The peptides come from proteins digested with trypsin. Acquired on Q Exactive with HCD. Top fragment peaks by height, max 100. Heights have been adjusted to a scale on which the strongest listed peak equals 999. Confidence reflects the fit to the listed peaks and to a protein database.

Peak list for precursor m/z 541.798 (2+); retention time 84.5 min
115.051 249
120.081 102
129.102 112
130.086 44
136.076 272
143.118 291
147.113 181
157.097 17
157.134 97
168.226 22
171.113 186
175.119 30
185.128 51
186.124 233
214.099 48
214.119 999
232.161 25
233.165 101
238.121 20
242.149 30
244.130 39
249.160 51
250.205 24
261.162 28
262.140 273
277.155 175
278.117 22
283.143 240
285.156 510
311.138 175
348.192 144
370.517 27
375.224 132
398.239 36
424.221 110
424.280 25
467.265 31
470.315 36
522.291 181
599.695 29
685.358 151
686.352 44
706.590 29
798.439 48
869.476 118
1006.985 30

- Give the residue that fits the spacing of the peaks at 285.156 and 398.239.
  The gap comes to 113.083. The residue that fits is leucine or isoleucine (L/I), residue mass 113.084.

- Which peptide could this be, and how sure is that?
  (carb)-AVALYFIDK
Est. probability: 90%

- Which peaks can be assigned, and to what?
  b1+ 115.05; imm(F) 120.08; y1-H2O+ 129.10; y1-NH3+ 130.09; imm(Y) 136.08; internal VA-CO 143.12; y1+ 147.11; internal AL-CO 157.13; internal VA 171.11; internal AL 185.13; a2+ 186.12; b2+ 214.12; internal FI-CO 233.17; y2-H2O+ 244.13; internal LY-CO 249.16; internal FI 261.16; y2+ 262.14; internal LY 277.16; internal YF-CO 283.14; b3+ 285.16; internal YF 311.14; internal ALY 348.19; y3+ 375.22; b4+ 398.24; internal LYF 424.22; y4+ 522.29; y5+ 685.36; y6+ 798.44; y7+ 869.48

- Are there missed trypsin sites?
  No, none.

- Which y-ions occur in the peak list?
  y1, y2, y3, y4, y5, y6 and y7.